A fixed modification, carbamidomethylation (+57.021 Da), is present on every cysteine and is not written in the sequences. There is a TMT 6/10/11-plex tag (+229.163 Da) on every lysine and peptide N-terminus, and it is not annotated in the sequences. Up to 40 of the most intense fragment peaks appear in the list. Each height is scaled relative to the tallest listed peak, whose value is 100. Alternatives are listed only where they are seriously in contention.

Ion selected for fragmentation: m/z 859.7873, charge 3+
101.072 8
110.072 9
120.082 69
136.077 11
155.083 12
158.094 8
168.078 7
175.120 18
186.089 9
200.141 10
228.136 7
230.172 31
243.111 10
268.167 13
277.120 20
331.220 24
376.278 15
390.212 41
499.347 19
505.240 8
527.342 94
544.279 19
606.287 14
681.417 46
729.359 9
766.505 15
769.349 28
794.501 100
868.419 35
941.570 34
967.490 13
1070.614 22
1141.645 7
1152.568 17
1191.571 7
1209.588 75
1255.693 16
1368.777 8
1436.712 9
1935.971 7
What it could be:
1) TPVPGLFEANIGGQVVYTDASGR: 99%
Mass error: -1.4 ppm; Matched intensity: 96%; Backbone bonds with an ion: 17 of 22; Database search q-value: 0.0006; Source protein: Thiol:disulfide interchange protein (H16_A3331, Q0K6H1); Species: Cupriavidus necator
Ion assignments: 101.072 Imm-Q; 120.082 Imm-F; 136.077 Imm-Y; 155.083 int PG; 158.094 y1-NH3; 175.120 y1; 186.089 int AN; 200.141 int NI-CO; 228.136 int NI; 230.172 tag ion; 243.111 int GGQ; 268.167 int PGL; 277.120 int FE; 331.220 b1; 390.212 y4; 499.347 a3; 505.240 y5; 527.342 b3; 544.279 int PGLFE; 606.287 y6; 681.417 b5; 766.505 a6; 769.349 y7; 794.501 b6; 868.419 y8; 941.570 b7; 967.490 y9; 1070.614 b8; 1141.645 b9; 1152.568 y11; 1191.571 y12-H2O; 1209.588 y12; 1255.693 b10; 1368.777 b11; 1436.712 y14; 1935.971 y19-H2O

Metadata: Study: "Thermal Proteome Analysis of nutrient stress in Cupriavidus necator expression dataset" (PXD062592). Taxon: Cupriavidus necator H16. The sample: strain: H16; material: cells. Proteins were digested with trypsin. The instrument in this experiment was Q Exactive. These are deconvoluted peaks, so an ion of higher charge, the precursor included, can appear at its 1+ m/z.